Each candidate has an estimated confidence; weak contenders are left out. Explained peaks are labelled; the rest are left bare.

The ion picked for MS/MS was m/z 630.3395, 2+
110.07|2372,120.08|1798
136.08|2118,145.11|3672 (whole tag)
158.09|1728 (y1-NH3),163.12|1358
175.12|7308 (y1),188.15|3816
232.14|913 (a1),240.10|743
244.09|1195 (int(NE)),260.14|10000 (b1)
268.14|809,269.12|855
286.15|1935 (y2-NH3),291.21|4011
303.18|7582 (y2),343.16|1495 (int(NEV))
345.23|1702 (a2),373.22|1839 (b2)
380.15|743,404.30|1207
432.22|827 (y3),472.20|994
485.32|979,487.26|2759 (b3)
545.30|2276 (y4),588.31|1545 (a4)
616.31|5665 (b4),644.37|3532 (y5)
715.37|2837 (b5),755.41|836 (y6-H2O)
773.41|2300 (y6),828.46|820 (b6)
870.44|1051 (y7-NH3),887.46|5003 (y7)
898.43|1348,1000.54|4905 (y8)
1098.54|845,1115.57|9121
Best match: [iTRAQ4plex]-DINEVLEQR
Confidence: 0.99
Modified residues: an iTRAQ 4-plex tag on the N-terminus; Calculated monoisotopic mass: 1258.6639 Da; Explained intensity: 69%; Bond coverage: 8 of 8; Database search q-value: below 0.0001; Protein match: Spermatogenesis-associated protein 17 (Spata17, Q9D552); Protein positions: 263-271; Observed mass: 1258.664 Da; Order not fixed by the main ion series: none

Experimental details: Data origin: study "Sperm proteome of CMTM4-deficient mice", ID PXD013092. This one is from Mus musculus. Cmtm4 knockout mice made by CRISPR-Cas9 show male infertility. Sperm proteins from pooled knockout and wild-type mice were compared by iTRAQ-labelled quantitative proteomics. Experimental condition: material: sperm; itraq mix: Cmtm4 knockout and wild type. Digested with trypsin. Which instrument? Q Exactive.